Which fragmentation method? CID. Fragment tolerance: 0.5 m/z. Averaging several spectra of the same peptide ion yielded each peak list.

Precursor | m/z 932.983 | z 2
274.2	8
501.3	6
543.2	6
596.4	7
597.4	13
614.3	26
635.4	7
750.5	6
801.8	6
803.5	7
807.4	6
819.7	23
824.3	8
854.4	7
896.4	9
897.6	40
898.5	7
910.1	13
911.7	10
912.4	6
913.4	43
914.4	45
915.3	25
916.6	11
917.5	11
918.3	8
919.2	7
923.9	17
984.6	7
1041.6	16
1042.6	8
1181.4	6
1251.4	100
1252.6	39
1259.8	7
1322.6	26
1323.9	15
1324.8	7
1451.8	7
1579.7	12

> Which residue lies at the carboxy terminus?
That is arginine (R).

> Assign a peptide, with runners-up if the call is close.
LNWEAPLGSFDSFLLR [99%]

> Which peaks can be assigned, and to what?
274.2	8 unassigned
501.3	6 unassigned
543.2	6 b4
596.4	7 b5-H2O
597.4	13 b5-NH3
614.3	26 b5
635.4	7 y5
750.5	6 y6
801.8	6 unassigned
803.5	7 unassigned
807.4	6 b7-NH3
819.7	23 y14 2+
824.3	8 b7
854.4	7 unassigned
896.4	9 unassigned
897.6	40 y7
898.5	7 y7 isotope
910.1	13 unassigned
911.7	10 unassigned
912.4	6 unassigned
913.4	43 unassigned
914.4	45 unassigned
915.3	25 unassigned
916.6	11 unassigned
917.5	11 unassigned
918.3	8 unassigned
919.2	7 unassigned
923.9	17 parent-H2O 2+
984.6	7 y8
1041.6	16 y9
1042.6	8 y9 isotope
1181.4	6 unassigned
1251.4	100 y11
1252.6	39 y11 isotope
1259.8	7 unassigned
1322.6	26 y12
1323.9	15 unassigned
1324.8	7 unassigned
1451.8	7 y13
1579.7	12 unassigned

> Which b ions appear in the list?
b4, b5 and b7.

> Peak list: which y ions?
y5, y6, y7, y8, y9, y11, y12, y13 and y14.

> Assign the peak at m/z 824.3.
m/z 824.3 is assigned as b7, that is, the first 7 residues (LNWEAPL), charge 1+.

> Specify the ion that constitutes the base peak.
The peak at m/z 1251.4 comes from y11, that is, the last 11 residues (PLGSFDSFLLR), charge 1+.